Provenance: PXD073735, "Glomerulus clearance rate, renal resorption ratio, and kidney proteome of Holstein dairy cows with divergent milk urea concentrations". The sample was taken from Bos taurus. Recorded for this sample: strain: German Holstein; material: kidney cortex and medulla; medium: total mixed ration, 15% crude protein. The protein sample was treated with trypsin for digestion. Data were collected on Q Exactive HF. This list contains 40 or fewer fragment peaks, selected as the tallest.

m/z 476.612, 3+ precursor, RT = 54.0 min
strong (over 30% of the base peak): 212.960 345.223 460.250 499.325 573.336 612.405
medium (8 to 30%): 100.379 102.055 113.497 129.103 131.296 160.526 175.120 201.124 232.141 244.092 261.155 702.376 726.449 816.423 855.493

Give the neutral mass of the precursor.
1426.814 Da [(m/z − 1.00728) × 3].

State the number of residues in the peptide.
The peptide is 13 residues long.

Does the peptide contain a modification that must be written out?
Nope.

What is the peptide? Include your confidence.
KAVSLINEIDIGR
Conf.: 0.99

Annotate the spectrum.
y1 at 175.120, y2 at 232.141, y3 at 345.223, y4 at 460.250, y5 at 573.336, y6 at 702.376, y7 at 816.423, b5 at 499.325, b6 at 612.405, b7 at 726.449, b8 at 855.493, internal-SL at 201.124, internal-NE at 244.092, immonium E at 102.055